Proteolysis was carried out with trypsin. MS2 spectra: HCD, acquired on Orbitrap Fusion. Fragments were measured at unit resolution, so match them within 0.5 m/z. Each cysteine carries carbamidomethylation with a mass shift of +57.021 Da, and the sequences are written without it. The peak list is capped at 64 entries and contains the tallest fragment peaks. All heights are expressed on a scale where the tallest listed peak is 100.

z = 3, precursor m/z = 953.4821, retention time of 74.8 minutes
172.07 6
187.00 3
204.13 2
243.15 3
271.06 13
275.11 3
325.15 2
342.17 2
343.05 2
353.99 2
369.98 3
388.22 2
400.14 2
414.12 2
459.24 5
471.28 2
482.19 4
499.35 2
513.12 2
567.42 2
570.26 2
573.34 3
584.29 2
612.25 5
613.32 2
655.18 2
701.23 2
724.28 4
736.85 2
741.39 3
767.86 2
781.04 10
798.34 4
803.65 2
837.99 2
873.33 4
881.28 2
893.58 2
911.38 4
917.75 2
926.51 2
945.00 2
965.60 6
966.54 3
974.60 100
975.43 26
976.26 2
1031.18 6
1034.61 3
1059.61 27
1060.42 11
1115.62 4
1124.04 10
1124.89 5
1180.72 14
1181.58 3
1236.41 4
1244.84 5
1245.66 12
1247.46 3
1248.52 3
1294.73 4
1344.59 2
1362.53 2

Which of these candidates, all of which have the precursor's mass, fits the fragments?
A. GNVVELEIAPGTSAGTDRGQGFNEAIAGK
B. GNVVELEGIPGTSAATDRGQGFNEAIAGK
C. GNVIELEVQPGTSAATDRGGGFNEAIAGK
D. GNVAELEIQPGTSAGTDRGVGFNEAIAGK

Chosen: B (GNVVELEGIPGTSAATDRGQGFNEAIAGK). The b and y ion matches total 20 for A, 26 for B, 12 for C and 12 for D.

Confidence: secure
Matched peaks: b2 at 172.07 | y2-NH3 at 187.00 | y2 at 204.13 | a3 at 243.15 | b3 at 271.06 | y3 at 275.11 | a4 at 342.17 | y4 at 388.22 | y5 at 459.24 | b5-NH3 at 482.19 | b6 at 612.25 | b6 M+1 at 613.32 | b7-NH3 at 724.28 | b7 at 741.39 | b8 at 798.34 | y17-H2O++ at 837.99 | b9 at 911.38 | y20-H2O++ at 965.60 | y20++ at 974.60 | y21++ at 1031.18 | y10 at 1034.61 | y22++ at 1059.61 | y23++ at 1124.04 | y24++ at 1180.72 | y12 at 1247.46 | y26++ at 1294.73